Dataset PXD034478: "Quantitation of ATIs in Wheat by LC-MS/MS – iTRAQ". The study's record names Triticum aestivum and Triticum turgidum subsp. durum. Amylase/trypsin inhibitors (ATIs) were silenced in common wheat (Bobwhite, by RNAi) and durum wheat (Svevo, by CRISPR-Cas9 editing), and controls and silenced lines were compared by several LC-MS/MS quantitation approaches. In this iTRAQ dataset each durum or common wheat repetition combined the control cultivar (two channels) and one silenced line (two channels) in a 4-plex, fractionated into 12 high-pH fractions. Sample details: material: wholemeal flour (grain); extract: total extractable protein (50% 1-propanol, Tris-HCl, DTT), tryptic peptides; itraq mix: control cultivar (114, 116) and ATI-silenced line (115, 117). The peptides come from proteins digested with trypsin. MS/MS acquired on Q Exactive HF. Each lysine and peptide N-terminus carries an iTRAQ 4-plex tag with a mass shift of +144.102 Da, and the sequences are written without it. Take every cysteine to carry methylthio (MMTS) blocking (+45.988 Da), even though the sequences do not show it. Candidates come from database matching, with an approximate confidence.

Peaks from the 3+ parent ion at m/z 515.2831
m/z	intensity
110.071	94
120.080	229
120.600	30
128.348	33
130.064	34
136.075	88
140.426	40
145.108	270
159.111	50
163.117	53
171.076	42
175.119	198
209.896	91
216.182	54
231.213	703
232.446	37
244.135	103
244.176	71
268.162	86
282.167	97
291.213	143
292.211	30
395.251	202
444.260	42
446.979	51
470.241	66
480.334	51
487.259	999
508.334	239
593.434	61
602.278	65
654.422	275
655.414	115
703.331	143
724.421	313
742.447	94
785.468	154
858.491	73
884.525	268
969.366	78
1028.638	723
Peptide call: HLLFSVTDPSQR
Conf.: 99%
Chemical formula: C66[13C]3H110N19[15N]O20
Share of listed intensity explained: 50%
Backbone bonds with an ion: 9 of 11
Order not shown by the fragments: P9-Q11
Marked peaks:
110.071	94	immonium H
120.080	229	immonium F
120.600	30	n/a
128.348	33	n/a
130.064	34	n/a
136.075	88	n/a
140.426	40	n/a
145.108	270	intact tag
159.111	50	n/a
163.117	53	n/a
171.076	42	n/a
175.119	198	y(1)
209.896	91	n/a
216.182	54	n/a
231.213	703	n/a
232.446	37	n/a
244.135	103	y(4)(2+)
244.176	71	n/a
268.162	86	n/a
282.167	97	b(1)
291.213	143	n/a
292.211	30	n/a
395.251	202	b(2)
444.260	42	n/a
446.979	51	n/a
470.241	66	y(4)-17
480.334	51	a(3)
487.259	999	y(4)
508.334	239	b(3)
593.434	61	n/a
602.278	65	y(5)
654.422	275	n/a
655.414	115	b(4)
703.331	143	y(6)
724.421	313	b(5)-18
742.447	94	b(5)
785.468	154	n/a
858.491	73	n/a
884.525	268	n/a
969.366	78	n/a
1028.638	723	n/a